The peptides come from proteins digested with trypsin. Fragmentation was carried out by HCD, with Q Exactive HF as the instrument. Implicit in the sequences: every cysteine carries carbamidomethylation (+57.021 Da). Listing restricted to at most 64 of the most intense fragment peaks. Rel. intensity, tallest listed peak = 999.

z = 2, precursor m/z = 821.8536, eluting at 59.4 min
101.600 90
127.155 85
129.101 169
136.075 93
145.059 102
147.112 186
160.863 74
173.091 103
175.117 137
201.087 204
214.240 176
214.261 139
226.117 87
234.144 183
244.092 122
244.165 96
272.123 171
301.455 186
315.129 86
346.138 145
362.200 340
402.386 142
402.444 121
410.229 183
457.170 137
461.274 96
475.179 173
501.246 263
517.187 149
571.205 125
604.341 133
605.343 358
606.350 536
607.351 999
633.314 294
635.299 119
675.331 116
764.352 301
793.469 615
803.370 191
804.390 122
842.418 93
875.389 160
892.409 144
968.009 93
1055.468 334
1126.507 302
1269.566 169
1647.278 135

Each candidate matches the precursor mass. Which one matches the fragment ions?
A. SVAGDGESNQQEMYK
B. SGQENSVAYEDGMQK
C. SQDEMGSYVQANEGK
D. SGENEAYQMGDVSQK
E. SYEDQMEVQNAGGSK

Candidate D.

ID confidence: confident, 99%
Peak assignments: 129.101 [y1-H2O], 136.075 [imm Y], 145.059 [b2], 147.112 [y1], 272.123 [GDV internal], 315.129 [NEA internal], 362.200 [y3], 517.187 [b5], 633.314 [y6], 764.352 [y7], 875.389 [y8-NH3], 892.409 [y8], 1055.468 [y9], 1126.507 [y10]